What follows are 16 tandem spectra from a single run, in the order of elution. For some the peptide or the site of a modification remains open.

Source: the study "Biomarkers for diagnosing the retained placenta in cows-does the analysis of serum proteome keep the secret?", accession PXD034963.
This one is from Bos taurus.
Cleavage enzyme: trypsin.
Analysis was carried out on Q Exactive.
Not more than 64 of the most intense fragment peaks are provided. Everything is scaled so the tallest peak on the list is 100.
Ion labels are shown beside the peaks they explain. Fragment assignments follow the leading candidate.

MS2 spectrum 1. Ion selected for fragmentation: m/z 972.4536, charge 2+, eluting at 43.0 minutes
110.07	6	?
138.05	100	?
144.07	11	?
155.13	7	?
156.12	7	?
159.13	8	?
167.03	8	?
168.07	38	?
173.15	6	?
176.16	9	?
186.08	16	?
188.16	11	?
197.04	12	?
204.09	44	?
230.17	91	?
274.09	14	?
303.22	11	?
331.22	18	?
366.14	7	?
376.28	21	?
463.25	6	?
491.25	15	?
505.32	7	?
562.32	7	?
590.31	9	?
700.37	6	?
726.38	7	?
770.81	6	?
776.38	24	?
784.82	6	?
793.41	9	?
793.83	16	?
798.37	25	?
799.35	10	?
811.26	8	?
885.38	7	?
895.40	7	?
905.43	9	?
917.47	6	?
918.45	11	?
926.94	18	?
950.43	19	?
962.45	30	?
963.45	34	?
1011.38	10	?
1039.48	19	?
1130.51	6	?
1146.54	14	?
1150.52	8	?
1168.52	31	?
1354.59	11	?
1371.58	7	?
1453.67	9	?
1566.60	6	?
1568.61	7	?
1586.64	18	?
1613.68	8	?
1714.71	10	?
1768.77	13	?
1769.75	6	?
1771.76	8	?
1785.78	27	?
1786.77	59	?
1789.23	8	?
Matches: unassigned

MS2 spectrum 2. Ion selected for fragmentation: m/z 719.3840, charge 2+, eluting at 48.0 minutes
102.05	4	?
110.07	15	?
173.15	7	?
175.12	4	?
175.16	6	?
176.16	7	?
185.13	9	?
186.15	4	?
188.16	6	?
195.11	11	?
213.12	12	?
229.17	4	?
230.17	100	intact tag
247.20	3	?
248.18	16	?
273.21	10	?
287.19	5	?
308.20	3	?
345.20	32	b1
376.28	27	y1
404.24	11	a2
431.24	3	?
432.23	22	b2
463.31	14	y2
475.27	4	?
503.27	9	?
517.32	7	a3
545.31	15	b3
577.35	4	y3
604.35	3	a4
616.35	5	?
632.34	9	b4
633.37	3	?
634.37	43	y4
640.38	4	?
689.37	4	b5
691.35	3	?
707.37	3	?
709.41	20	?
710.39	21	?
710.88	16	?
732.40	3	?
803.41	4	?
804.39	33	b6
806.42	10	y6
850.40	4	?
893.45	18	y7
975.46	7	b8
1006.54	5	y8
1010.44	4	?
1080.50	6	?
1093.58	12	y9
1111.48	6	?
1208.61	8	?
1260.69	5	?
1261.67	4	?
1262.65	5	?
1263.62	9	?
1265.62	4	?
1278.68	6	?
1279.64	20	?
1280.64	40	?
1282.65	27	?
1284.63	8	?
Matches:
1. (tmt)-N(deam)SLSGDGNSK(tmt), high

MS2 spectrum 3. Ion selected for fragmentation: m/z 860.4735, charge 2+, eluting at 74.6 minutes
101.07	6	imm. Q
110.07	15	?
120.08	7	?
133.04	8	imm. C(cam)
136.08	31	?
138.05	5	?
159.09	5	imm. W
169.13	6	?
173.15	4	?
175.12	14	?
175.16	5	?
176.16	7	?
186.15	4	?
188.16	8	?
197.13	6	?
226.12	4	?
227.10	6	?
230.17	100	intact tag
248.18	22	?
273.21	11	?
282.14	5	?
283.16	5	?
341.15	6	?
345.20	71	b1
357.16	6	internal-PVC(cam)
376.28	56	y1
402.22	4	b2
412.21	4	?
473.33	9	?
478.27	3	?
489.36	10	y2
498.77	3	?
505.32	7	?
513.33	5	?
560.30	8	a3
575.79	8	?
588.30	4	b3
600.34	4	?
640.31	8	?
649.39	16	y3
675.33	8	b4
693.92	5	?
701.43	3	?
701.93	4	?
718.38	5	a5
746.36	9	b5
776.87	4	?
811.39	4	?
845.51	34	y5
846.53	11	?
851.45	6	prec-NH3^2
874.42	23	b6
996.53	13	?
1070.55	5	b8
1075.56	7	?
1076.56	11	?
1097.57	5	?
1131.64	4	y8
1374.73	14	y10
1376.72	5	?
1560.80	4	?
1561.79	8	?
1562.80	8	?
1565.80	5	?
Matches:
1. (tmt)-N(deam)GWSAQPVC(cam)IK(tmt) picked at isotope +1, fairly high

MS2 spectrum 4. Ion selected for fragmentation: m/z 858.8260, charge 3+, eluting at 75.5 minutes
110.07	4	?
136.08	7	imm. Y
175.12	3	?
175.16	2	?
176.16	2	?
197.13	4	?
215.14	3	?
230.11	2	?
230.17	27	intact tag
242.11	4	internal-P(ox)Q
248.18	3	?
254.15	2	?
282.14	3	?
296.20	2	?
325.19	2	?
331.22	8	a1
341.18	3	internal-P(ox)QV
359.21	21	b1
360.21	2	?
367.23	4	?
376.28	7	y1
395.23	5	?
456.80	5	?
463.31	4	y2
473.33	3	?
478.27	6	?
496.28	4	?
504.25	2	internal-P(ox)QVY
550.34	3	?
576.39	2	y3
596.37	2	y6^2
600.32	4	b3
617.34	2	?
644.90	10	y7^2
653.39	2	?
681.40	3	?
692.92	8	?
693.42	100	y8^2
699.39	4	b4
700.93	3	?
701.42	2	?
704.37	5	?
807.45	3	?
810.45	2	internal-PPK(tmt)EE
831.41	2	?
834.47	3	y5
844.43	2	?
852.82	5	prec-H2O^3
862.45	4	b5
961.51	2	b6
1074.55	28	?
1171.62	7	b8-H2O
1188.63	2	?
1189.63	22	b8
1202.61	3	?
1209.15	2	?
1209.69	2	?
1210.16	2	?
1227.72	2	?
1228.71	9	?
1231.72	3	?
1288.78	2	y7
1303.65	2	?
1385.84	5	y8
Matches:
1. (tmt)-EP(ox)QVYVLDPPK(tmt)EELSK(tmt), medium

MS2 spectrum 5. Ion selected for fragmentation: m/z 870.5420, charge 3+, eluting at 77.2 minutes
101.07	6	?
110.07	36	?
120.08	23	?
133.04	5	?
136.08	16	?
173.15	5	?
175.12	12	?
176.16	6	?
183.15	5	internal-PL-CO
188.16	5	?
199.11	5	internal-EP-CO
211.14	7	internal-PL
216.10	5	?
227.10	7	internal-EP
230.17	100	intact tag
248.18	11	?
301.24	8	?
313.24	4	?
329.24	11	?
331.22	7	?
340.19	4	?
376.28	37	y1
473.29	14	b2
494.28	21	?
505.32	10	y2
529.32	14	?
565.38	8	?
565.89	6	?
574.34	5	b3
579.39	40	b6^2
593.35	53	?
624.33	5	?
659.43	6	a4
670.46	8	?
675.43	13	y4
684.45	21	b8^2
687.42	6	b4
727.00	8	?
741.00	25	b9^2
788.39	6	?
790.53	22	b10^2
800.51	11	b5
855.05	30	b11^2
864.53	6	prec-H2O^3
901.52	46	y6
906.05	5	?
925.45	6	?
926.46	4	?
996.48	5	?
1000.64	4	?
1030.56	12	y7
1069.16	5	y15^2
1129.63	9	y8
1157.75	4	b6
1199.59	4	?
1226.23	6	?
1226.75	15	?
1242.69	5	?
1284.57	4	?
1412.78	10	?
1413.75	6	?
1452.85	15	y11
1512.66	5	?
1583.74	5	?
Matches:
1. K(tmt)DTIIK(tmt)PLLVEPEGLEK(tmt), medium
2. (tmt)-KDTIIK(tmt)PLLVEPEGLEK(tmt), very low
The doubt is over which residue is modified.

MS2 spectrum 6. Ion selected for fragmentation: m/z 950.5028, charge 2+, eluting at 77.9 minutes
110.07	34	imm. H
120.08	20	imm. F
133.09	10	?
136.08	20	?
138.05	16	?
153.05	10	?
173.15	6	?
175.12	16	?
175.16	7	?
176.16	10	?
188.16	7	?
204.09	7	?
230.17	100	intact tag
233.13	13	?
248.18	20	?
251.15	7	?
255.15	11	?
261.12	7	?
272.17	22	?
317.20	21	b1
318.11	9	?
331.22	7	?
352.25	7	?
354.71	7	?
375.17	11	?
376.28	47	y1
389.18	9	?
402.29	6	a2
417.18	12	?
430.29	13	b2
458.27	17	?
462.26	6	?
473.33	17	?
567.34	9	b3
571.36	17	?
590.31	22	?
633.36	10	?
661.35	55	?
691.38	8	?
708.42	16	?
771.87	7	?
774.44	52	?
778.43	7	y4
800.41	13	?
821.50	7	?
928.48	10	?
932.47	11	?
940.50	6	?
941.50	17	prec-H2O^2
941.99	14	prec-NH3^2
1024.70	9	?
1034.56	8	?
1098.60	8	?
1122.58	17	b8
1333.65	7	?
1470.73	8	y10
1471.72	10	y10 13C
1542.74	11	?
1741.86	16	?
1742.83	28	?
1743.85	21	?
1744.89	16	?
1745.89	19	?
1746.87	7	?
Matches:
1. (tmt)-SLHTLFGDELC(cam)K(tmt) and a sodium ion in place of a proton (+21.982 Da), position not fixed by the fragments, low

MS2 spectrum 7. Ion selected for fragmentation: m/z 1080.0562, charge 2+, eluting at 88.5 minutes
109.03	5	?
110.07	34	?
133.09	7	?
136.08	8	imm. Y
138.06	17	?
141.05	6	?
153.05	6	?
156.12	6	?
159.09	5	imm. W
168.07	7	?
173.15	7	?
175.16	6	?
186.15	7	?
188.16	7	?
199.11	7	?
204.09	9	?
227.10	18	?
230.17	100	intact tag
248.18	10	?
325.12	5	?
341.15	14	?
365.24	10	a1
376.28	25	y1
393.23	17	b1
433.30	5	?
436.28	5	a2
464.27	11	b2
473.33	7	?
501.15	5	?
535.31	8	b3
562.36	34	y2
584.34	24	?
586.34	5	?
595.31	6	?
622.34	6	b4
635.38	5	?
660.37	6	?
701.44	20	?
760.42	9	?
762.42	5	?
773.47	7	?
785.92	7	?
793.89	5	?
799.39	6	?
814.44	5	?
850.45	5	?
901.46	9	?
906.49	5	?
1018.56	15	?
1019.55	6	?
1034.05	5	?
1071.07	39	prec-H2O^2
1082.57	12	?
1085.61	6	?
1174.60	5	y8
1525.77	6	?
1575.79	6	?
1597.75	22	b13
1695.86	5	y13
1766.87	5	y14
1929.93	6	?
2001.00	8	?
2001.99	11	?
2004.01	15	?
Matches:
1. (tmt)-YAASSYLSLTSSDWK(tmt) and a sodium ion in place of a proton (+21.982 Da), position not fixed by the fragments, fairly high

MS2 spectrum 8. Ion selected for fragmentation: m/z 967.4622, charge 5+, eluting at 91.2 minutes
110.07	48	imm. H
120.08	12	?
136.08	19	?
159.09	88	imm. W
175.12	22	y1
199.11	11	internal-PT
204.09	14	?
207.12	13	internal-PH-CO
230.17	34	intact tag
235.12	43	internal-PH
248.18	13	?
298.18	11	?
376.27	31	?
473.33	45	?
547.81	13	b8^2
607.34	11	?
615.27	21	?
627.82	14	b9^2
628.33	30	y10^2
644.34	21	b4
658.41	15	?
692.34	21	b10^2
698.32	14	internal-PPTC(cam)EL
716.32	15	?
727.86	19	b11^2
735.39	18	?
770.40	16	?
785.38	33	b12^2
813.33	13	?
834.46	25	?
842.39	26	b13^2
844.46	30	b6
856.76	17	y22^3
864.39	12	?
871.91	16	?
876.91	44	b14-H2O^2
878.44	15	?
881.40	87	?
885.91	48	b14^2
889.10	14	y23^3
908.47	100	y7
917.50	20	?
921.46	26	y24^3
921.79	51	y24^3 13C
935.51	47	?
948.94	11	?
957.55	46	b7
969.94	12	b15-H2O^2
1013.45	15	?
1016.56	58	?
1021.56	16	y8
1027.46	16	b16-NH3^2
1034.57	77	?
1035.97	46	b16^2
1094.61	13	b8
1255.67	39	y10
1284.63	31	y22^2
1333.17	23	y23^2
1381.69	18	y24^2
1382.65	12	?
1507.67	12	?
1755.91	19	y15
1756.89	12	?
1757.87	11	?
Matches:
1. (tmt)-LEGDSLIHC(cam)EADNSWNPPPPTC(cam)ELN(deam)GC(cam)LGLPHIPHALWER picked at isotope +1, fairly high

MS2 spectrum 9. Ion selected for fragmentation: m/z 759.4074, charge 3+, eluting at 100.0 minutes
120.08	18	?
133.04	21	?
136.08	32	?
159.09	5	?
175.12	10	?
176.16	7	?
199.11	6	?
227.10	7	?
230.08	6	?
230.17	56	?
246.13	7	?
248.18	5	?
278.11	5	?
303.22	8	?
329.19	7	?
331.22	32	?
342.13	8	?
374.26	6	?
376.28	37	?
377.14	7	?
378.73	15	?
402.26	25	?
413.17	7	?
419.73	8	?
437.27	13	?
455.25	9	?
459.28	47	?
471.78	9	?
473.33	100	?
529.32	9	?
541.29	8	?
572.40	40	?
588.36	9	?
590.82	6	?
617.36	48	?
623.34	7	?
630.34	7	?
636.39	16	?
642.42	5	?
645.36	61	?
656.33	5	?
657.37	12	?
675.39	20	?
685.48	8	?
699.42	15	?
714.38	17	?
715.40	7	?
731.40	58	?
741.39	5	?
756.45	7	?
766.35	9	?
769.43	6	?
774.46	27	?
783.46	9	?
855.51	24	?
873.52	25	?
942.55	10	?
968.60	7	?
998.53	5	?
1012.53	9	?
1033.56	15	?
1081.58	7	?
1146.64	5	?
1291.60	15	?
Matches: unknown

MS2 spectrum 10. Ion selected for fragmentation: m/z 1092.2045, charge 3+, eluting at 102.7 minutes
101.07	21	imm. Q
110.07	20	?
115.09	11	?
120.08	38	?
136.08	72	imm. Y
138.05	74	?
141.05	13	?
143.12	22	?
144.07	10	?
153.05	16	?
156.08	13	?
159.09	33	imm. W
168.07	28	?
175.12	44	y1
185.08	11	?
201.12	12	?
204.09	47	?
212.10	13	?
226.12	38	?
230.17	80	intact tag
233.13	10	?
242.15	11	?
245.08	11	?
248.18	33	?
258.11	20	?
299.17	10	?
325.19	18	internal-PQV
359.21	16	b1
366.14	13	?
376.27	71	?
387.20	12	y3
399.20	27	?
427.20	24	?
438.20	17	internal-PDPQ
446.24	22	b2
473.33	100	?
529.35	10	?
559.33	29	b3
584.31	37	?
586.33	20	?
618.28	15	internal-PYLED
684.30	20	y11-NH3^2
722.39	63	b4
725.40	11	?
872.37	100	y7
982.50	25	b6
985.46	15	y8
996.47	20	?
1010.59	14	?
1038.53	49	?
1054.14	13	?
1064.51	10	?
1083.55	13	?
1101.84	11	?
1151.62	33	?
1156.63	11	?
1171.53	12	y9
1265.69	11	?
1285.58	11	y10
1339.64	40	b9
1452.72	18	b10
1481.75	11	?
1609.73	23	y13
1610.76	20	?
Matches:
1. (tmt)-ESIYPYLEDIPDPQVNWIPC(cam)NNPDR picked at isotope +1, fairly high

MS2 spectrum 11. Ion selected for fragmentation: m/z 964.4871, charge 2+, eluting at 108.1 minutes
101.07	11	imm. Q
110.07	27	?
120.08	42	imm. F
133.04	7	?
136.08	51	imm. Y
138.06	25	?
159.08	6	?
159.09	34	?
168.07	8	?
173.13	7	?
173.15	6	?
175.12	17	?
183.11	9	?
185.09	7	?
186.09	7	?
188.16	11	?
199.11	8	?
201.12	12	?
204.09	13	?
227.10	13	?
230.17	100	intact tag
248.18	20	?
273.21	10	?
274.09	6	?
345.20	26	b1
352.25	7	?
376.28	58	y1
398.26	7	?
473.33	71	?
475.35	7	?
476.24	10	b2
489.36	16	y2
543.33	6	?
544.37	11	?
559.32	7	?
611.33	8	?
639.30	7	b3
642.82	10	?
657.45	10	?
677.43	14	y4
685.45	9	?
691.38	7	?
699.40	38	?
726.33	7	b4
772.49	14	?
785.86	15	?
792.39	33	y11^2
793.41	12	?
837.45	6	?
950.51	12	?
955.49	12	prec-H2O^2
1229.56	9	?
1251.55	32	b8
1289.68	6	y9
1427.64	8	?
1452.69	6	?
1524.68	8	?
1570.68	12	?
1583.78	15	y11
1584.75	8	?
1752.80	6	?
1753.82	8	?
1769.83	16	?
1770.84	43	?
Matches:
1. (tmt)-DMYSFLQDMGLK(tmt) and a sodium ion in place of a proton (+21.982 Da), position not fixed by the fragments, fairly high

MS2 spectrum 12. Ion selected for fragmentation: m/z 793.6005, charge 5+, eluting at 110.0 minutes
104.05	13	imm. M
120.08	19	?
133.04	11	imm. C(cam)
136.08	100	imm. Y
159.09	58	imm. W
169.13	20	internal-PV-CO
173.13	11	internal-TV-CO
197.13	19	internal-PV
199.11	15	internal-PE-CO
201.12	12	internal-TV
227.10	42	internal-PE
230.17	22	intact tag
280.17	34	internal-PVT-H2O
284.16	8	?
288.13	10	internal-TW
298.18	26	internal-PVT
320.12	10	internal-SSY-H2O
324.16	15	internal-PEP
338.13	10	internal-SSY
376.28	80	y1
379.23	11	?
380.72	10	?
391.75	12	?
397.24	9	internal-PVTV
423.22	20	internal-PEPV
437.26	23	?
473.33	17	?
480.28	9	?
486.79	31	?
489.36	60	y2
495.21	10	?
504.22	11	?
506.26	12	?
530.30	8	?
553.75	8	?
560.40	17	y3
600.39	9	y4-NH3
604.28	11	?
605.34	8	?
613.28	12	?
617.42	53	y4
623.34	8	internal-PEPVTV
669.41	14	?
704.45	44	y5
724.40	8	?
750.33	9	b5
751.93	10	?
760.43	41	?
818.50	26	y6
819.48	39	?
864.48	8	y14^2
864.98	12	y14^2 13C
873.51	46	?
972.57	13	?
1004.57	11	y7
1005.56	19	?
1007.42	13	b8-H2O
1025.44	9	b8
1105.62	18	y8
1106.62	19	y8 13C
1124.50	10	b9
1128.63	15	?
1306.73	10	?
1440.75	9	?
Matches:
1. (tmt)-C(cam)GDTSSSTVTLGC(cam)LVSSYMPEPVTVTWNSGALK(tmt) picked at isotope +1, fairly high
2. (tmt)-C(cam)GDTSSSTVTLGC(cam)LVSSYMPEPVTVTWN(deam)SGALK(tmt), very low
The 1 Da shift has two readings: isotope or deamidation.

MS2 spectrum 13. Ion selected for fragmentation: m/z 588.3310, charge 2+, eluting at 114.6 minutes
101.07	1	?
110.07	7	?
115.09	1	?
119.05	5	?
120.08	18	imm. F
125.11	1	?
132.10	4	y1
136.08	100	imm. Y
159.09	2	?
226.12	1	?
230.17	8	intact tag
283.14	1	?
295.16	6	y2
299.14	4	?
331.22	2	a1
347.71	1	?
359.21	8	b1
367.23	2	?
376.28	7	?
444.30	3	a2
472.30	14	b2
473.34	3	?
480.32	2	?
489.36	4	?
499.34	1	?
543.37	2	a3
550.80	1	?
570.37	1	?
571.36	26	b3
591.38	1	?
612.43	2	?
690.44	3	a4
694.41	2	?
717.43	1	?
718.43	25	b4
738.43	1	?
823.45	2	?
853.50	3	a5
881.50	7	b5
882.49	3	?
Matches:
1. (tmt)-ELVFYYL, high

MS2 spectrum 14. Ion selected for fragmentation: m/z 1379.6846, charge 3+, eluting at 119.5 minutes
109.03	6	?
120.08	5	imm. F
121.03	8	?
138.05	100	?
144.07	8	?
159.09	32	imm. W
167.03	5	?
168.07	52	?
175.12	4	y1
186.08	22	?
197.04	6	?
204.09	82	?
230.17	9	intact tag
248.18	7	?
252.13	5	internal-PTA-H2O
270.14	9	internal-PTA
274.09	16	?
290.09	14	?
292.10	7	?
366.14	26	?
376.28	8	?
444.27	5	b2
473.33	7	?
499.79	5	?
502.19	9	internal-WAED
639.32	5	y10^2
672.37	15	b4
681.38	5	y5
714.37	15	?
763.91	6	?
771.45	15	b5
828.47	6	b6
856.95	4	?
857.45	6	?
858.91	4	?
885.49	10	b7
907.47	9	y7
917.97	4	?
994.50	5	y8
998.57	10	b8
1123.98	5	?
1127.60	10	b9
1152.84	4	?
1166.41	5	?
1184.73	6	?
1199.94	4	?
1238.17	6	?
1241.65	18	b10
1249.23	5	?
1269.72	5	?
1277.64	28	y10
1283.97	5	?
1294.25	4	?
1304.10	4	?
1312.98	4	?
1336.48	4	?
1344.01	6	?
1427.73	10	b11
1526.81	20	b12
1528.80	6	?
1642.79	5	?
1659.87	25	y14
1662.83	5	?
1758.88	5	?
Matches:
1. (tmt)-VDLDVGGLENWVWAEDMAFVPTAIPWSPEHQIQR picked at isotope +2, fairly high

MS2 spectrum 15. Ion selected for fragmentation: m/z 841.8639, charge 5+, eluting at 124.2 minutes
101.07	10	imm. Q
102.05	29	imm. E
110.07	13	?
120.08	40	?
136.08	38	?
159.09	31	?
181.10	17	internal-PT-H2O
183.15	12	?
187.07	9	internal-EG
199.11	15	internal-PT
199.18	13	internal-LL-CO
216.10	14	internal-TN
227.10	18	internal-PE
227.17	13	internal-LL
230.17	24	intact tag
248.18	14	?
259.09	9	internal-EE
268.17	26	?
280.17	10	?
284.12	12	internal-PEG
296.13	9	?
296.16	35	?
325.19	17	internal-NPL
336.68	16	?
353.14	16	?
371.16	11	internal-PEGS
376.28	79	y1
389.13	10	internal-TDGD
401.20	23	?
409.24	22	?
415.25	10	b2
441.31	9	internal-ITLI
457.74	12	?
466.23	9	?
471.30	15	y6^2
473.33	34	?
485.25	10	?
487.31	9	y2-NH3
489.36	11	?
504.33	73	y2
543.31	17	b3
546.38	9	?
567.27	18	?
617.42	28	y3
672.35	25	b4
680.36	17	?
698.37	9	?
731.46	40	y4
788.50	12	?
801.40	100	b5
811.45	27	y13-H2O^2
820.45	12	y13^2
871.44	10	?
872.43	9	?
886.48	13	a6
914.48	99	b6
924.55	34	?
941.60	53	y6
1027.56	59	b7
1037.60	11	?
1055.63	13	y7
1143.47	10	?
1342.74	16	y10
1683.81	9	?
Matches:
1. (tmt)-ANQEELLPEGSITLIILLTDGDPTVGETNPLNIQK(tmt) picked at isotope +1, fairly high

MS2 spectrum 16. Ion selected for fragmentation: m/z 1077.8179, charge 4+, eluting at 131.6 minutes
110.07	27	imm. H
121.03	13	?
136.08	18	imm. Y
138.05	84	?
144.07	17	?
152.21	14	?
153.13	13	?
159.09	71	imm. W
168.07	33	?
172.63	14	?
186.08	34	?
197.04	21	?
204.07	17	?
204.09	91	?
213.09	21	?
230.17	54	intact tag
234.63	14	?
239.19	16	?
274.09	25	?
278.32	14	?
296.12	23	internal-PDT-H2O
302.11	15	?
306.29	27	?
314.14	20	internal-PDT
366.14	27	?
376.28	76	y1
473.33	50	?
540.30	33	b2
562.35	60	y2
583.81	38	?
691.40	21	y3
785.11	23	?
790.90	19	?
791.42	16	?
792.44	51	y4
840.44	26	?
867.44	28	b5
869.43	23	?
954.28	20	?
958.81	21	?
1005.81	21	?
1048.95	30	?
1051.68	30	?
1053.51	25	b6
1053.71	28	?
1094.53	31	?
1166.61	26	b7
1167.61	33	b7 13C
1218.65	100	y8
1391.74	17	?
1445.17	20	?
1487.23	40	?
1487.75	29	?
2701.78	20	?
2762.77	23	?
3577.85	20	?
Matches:
1. (tmt)-YFPETWIWDLVVVSSSGVHEVEVTVPDTITEWK(tmt) picked at isotope +2, fairly high